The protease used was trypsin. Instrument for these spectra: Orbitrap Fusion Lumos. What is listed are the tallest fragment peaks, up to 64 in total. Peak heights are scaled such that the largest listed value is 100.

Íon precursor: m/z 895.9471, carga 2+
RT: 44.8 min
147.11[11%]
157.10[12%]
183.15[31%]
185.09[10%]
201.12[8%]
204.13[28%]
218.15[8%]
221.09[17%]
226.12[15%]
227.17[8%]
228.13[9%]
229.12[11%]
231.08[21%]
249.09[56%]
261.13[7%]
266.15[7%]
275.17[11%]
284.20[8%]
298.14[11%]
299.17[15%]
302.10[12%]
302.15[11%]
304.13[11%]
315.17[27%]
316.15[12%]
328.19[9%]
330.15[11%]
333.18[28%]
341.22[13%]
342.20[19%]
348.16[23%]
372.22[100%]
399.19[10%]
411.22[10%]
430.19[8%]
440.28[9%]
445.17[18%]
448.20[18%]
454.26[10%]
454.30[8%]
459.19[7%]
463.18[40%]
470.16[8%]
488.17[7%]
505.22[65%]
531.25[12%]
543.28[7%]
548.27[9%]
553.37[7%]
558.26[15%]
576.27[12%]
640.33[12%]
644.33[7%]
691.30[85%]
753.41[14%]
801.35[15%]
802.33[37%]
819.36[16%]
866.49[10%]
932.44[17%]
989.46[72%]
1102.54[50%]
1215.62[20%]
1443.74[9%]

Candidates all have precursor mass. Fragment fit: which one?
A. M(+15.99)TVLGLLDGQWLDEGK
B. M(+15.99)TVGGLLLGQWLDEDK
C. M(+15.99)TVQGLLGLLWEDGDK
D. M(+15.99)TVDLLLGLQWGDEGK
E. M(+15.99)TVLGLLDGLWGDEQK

Pick D, M(+15.99)TVDLLLGLQWGDEGK. Matched b and y ions by option: 8 for A, 4 for B, 4 for C, 16 for D and 8 for E.

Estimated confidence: 99%
Marked peaks: y6+ = 691.30 | y9+ = 989.46 | y5+ = 505.22 | b2+ = 249.09 | y10+ = 1102.54 | b4+ = 463.18 | y7-NH3+ = 802.33 | y2+ = 204.13 | y3+ = 333.18 | y3-H2O+ = 315.17 | b3+ = 348.16 | b2-H2O+ = 231.08 | y11+ = 1215.62 | internal DLL = 342.20 | b4-H2O+ = 445.17 | y4+ = 448.20 | a2+ = 221.09 | y8+ = 932.44 | y7+ = 819.36 | y7-H2O+ = 801.35 | b5-H2O+ = 558.26 | internal GLQ = 299.17 | b5+ = 576.27 | y3-NH3+ = 316.15 | internal GDE = 302.10 | internal DL = 229.12 | y1+ = 147.11 | b3-H2O+ = 330.15 | b4-CH4SO+ = 399.19 | b2-CH4SO+ = 185.09 | y13+ = 1443.74 | internal VDL = 328.19 | a5+ = 548.27 | y4-H2O+ = 430.19 | internal LLG = 284.20 | internal LL = 227.17 | internal TV = 201.12 | internal WGDE = 488.17